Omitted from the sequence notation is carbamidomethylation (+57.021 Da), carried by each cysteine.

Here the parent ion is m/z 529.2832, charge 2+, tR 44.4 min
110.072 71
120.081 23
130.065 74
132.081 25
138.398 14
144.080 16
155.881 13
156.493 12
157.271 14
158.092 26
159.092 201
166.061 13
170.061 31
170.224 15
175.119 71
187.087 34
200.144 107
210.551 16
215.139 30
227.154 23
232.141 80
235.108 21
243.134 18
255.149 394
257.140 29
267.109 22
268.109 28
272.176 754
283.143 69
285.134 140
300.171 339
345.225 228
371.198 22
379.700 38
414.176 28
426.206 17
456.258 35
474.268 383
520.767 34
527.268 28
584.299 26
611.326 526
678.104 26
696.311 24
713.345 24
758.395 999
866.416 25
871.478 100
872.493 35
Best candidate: WLFHEIGR - 0.99
Mods: none | Elemental formula: C51H72N14O11 | Theoretical neutral mass: 1056.5505 Da | Bond coverage: 7 of 7 | Protein: Outer dynein arm-docking complex subunit 4 (ODAD4, Q96NG3) | Residues: 398-405 | Protein's organism: Homo sapiens
Annotation: 110.072: Imm-H; 120.081: Imm-F; 158.092: y1-NH3; 159.092: Imm-W; 175.119: y1; 215.139: int(EI-CO); 232.141: y2; 243.134: int(EI); 257.140: int(FH-CO); 267.109: int(HE); 272.176: a2; 285.134: int(FH); 300.171: b2; 345.225: y3; 379.700: y6++; 414.176: int(FHE); 456.258: y4-H2O; 474.268: y4; 520.767: precursor-NH3++; 584.299: b4; 611.326: y5; 713.345: b5; 758.395: y6; 871.478: y7

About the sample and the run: Source organism: Homo sapiens. Ions fragmented via HCD.